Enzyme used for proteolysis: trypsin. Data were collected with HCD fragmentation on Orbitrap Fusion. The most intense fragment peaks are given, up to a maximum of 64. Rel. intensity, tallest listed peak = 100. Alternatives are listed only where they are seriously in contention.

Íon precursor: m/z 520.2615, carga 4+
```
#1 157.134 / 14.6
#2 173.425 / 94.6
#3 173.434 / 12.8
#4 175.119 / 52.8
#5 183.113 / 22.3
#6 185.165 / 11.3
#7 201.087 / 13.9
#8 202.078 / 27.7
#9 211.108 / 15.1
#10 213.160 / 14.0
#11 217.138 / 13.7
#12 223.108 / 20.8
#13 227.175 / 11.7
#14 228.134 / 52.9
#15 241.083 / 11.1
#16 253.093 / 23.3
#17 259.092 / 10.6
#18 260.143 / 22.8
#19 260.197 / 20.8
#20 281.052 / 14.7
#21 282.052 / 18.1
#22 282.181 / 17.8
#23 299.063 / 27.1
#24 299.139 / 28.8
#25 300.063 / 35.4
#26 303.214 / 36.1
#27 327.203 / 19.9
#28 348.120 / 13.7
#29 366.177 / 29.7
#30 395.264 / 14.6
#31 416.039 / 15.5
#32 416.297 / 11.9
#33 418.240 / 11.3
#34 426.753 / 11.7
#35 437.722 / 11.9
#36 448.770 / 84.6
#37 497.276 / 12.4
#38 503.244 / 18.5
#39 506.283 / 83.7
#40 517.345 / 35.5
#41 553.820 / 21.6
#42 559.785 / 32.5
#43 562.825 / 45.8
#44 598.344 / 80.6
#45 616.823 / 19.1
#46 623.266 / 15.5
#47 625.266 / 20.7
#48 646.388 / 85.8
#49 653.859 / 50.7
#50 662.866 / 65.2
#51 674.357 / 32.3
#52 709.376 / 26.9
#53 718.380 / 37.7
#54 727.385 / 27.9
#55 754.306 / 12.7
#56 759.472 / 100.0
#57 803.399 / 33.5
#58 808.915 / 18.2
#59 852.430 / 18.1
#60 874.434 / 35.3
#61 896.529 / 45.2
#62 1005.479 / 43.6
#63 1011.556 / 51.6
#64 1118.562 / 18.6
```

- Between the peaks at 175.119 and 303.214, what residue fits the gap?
  The residue matching the gap of 128.095 is lysine (K), residue mass 128.095.

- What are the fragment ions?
  175.119 = y1, 201.087 = int EA, 241.083 = int EE-H2O, 253.093 = int DH, 259.092 = int EE, 260.143 = b2, 303.214 = y2, 366.177 = int LDH, 416.297 = y3, 448.770 = y7++, 497.276 = y8-H2O++, 506.283 = y8++, 517.345 = y4, 553.820 = y9-H2O++, 562.825 = y9++, 598.344 = y10++, 625.266 = b5, 646.388 = y5, 653.859 = y11-H2O++, 662.866 = y11++, 718.380 = y12-H2O++, 727.385 = y12++, 754.306 = b6, 759.472 = y6, 808.915 = y13++, 852.430 = y14++, 896.529 = y7, 1011.556 = y8

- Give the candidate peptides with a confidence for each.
  MKN[+0.9840]SYEEALDHLETLKR (very high)